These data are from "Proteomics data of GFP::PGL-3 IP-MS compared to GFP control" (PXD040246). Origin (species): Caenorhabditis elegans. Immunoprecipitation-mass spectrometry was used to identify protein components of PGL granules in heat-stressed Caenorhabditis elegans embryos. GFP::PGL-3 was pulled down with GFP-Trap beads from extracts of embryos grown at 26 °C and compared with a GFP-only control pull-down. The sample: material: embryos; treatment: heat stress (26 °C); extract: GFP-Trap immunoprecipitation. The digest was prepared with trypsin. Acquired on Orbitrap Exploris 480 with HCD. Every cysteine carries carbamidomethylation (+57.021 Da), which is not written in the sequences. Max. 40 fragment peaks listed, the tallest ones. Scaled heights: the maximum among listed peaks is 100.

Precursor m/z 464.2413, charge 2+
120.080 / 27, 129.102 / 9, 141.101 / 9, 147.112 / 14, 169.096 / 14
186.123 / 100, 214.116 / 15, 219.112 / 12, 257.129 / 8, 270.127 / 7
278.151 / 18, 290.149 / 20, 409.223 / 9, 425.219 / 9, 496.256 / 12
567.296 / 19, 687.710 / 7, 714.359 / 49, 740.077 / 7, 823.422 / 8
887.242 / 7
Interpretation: NVFAAFMK
P(correct): 99%
Modified residues: none; Calculated monoisotopic mass: 926.4684 Da; Cleavages seen: 6 of 7; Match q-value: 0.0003; From protein: Translation initiation factor eIF2B subunit epsilon (eif-2bepsilon, Q18994); Residues the ladder does not order: N1-V2
Marked peaks: immonium F 120.080, y1-H2O 129.102, y1 147.112, a2 186.123, b2 214.116, int FA 219.112, y2 278.151, int FAA 290.149, y3 425.219, y4 496.256, y5 567.296, y6 714.359